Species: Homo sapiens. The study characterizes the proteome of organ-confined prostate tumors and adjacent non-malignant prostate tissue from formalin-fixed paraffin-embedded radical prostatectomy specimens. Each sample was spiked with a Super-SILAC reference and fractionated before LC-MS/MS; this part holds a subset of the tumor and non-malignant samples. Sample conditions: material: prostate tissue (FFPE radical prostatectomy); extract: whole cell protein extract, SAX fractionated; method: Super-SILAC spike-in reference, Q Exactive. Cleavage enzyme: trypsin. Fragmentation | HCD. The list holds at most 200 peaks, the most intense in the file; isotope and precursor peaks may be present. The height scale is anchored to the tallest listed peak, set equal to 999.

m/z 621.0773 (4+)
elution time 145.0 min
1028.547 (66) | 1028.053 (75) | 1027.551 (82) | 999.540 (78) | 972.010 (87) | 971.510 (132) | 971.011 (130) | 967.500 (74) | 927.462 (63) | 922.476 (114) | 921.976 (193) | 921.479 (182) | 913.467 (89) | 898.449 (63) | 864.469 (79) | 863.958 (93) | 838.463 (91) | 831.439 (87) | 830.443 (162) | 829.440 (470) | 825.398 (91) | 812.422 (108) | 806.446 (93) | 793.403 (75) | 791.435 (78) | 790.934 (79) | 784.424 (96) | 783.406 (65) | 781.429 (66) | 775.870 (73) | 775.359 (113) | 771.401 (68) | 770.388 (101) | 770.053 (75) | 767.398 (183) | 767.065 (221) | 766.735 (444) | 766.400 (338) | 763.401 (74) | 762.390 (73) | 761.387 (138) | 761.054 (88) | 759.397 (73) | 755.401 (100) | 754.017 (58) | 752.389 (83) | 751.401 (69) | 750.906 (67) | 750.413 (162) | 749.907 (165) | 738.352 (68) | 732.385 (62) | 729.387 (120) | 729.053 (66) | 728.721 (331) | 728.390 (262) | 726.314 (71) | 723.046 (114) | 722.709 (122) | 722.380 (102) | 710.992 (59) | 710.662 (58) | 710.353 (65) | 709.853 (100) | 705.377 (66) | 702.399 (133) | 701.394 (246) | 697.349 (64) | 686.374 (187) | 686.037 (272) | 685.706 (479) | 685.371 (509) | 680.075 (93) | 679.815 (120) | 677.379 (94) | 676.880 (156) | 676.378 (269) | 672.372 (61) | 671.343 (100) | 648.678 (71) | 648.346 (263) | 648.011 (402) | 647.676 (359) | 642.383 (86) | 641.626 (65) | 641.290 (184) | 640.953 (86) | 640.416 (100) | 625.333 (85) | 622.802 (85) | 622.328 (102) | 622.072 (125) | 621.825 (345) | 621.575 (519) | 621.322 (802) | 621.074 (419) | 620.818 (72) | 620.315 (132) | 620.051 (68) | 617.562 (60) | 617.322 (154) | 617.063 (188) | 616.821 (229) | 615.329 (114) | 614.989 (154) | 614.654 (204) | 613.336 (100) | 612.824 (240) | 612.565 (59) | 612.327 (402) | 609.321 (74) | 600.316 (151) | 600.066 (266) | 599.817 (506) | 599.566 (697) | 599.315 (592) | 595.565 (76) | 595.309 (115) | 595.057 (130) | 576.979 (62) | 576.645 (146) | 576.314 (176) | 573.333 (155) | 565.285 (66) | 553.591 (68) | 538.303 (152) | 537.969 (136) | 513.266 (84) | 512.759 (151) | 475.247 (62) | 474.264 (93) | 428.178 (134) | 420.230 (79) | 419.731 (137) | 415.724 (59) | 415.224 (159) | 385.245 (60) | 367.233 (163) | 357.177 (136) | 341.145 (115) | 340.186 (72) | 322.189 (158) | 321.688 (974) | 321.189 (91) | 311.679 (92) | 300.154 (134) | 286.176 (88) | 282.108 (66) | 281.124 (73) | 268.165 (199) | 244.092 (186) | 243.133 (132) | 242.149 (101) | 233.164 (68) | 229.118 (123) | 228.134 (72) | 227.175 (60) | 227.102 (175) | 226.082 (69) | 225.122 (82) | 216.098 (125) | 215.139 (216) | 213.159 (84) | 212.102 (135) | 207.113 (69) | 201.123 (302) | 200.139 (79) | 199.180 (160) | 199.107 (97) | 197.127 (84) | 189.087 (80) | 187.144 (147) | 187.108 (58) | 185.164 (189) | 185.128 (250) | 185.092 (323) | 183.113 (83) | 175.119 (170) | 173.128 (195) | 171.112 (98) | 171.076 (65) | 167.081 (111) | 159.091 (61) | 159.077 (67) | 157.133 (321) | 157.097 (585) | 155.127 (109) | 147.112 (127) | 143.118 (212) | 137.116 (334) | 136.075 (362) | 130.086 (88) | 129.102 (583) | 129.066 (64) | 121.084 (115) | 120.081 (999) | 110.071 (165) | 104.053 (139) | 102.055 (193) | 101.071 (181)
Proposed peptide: SPNELVDDLFKGAKEHGAVAVER
How sure: 0.99
Modified residues: none
Molecular formula: C108H173N31O36
Theoretical neutral mass: 2480.2660 Da
Explained intensity: 53%
Backbone bonds with an ion: 17 of 22
Source protein: NSFL1 cofactor p47 (NSFL1C, Q9UNZ2)
Peaks accounted for:
- E immonium, 102.055
- H immonium, 110.071
- F immonium, 120.081
- F immonium M+1, 121.084
- a2, 157.097
- b2-18, 167.081
- y1, 175.119
- b2, 185.092
- int GAV, 228.134
- int AVA, 242.149
- b3-18, 281.124
- b3-17, 282.108
- int AVE, 300.154
- int PNE, 341.145
- int NEL, 357.177
- y8^2, 419.731
- y8^2 M+1, 420.230
- b4, 428.178
- y4, 474.264
- y9-18^2, 475.247
- y15^3, 537.969
- y15^3 M+1, 538.303
- y5, 573.333
- y16^3, 576.314
- y16^3 M+1, 576.645
- y16^3 M+2, 576.979
- y22^4, 599.315
- y22^4 M+1, 599.566
- y22^4 M+2, 599.817
- y22^4 M+3, 600.066
- y12^2, 612.327
- y12^2 M+1, 612.824
- y17^3, 614.654
- y17^3 M+1, 614.989
- y17^3 M+2, 615.329
- prec-17^4, 616.821
- prec^4, 621.074
- prec^4 M+1, 621.322
- prec^4 M+2, 621.575
- prec^4 M+3, 621.825
- y18^3, 647.676
- y18^3 M+1, 648.011
- y18^3 M+2, 648.346
- y18^3 M+3, 648.678
- y13^2, 676.378
- y13^2 M+1, 676.880
- y13^2 M+2, 677.379
- y19^3, 685.371
- y19^3 M+1, 685.706
- y19^3 M+2, 686.037
- y19^3 M+3, 686.374
- y7, 701.394
- y7 M+1, 702.399
- y20^3, 728.390
- y20^3 M+1, 728.721
- y20^3 M+2, 729.053
- y20^3 M+3, 729.387
- y14^2, 749.907
- y14^2 M+1, 750.413
- y21^3, 766.400
- y21^3 M+1, 766.735
- y21^3 M+2, 767.065
- y21^3 M+3, 767.398
- y15^2, 806.446
- y16^2, 863.958
- y17^2, 921.479
- y17^2 M+1, 921.976
- y17^2 M+2, 922.476
- y9, 967.500
- y18^2, 971.011
- y18^2 M+1, 971.510
- y18^2 M+2, 972.010
- y19^2, 1027.551
- y19^2 M+1, 1028.053
- y19^2 M+2, 1028.547